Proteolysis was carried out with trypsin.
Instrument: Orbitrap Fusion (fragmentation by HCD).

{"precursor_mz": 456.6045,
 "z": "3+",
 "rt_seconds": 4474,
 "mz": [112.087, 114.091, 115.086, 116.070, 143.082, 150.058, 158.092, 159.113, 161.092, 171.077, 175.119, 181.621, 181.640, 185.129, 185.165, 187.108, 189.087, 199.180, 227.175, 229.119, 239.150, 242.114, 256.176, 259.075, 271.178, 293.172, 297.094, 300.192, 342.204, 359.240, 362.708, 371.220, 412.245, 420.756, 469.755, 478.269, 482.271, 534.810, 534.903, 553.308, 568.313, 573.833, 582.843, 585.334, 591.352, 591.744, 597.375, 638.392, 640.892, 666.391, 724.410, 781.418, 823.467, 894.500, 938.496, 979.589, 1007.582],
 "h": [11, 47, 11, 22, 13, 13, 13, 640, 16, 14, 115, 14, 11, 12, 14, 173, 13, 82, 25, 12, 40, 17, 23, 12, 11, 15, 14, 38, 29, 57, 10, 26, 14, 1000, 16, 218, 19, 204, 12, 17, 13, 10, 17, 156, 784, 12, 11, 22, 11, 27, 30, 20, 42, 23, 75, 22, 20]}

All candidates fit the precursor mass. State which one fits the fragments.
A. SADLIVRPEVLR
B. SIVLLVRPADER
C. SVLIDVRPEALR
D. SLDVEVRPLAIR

The answer is C. Ion types: b and y; matched: 2 for A, 5 for B, 12 for C and 3 for D.

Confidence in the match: near certain
Peak labels: [(175.119, "y1"), (359.240, "y3"), (585.334, "y5"), (293.172, "y5^2"), (371.220, "y6^2"), (420.756, "y7^2"), (478.269, "y8^2"), (534.810, "y9^2"), (591.352, "y10^2"), (640.892, "y11^2"), (187.108, "b2"), (300.192, "b3"), (158.092, "y1-NH3"), (271.178, "y2-NH3"), (568.313, "y5-NH3"), (724.410, "y6-NH3"), (362.708, "y6-NH3^2"), (412.245, "y7-NH3^2"), (938.496, "y8-NH3"), (469.755, "y8-NH3^2"), (582.843, "y10-NH3^2"), (159.113, "a2"), (185.129, "internal-AL"), (199.180, "internal-LI-CO"), (227.175, "internal-LI"), (229.119, "internal-ID"), (256.176, "internal-VR"), (342.204, "internal-LID"), (482.271, "internal-VRPE"), (112.087, "immonium R-NH3")]